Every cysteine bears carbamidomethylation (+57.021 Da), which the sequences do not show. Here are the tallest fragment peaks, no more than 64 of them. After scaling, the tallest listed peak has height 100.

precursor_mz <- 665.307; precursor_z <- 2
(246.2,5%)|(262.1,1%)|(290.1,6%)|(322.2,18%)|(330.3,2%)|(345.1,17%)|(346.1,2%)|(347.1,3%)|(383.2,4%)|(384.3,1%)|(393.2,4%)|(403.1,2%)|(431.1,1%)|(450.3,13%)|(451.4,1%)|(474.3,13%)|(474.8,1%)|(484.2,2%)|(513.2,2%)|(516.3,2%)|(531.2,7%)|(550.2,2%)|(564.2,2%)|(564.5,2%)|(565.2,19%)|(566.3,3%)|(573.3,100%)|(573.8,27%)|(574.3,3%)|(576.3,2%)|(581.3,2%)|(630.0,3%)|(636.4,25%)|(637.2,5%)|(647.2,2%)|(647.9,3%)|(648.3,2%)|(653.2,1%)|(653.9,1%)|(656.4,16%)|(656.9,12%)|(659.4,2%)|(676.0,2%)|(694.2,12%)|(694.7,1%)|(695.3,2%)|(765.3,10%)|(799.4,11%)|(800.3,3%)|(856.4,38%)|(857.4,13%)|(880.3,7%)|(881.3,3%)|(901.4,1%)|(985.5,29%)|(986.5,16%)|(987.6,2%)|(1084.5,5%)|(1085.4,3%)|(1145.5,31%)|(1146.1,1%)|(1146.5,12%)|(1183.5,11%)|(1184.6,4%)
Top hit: AICEGYADGFVK
Confidence: 0.99
PTMs: only the fixed ones
Formula: C59H88N14O19S
Monoisotopic mass: 1328.6071 Da
Protein: Mercuric reductase (AB1Y20_007102, A0AB34J2A8)
Residues: 402-413
Organism: Prymnesium parvum
Measured neutral mass: 1328.599 Da
Residues the ladder does not order: none
Identified fragments:
mz,ion
573.3,y10(2+)
856.4,y8
1145.5,y10
985.5,y9
636.4,y6
565.2,y5
345.1,b3
656.4,precursor-18(2+)
986.5,y9 M+1
857.4,y8 M+1
474.3,b4
450.3,y4
694.2,b6
1183.5,b11
799.4,y7
765.3,b7
880.3,b8
531.2,b5
637.2,y6 M+1
246.2,y2
1084.5,b10
1184.6,b11 M+1
393.2,y3
800.3,y7 M+1
630.0,y11(2+)
566.3,y5 M+1
881.3,b8 M+1
1085.4,b10 M+1
513.2,b5-18
451.4,y4 M+1

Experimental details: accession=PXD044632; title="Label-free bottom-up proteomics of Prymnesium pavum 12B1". Sample source (organism): Prymnesium parvum. Sample conditions: strain: 12B1; material: lyophilized cell pellet; extract: tryptic peptides (urea/SDS lysate). Enzymatic digestion was performed using trypsin. Setup: Orbitrap Fusion, CID. Fragment tolerance: 0.5 m/z.